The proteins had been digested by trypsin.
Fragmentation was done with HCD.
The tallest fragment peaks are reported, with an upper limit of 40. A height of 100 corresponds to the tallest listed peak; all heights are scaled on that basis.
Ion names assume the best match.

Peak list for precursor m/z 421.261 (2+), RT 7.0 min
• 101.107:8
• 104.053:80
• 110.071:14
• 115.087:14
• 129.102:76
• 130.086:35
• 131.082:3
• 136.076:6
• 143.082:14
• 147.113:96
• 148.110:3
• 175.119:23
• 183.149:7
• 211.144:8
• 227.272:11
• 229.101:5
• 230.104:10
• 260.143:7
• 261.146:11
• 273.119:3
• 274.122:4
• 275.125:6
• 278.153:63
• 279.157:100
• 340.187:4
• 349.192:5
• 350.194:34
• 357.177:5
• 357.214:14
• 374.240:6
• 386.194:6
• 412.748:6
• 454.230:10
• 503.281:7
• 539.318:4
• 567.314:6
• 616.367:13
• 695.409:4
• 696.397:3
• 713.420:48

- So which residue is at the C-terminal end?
  K = lysine.

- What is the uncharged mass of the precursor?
  The m/z less the proton mass (1.00728), all multiplied by 2, is 840.507 Da.

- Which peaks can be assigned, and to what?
  147.113: y1, 374.240: y3, 503.281: y4, 616.367: y5, 713.420: y6, 357.214: y6(2+), 695.409: b6, 129.102: y1-H2O, 130.086: y1-NH3, 696.397: y6-NH3, 101.107: a1, 412.748: parent-NH3(2+), 340.187: internal-PLE, 357.177: internal-LEN, 454.230: internal-PLEN, 567.314: internal-PLENL

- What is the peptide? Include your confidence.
  KPLENLK
Match probability: 99%
Competing matches: none close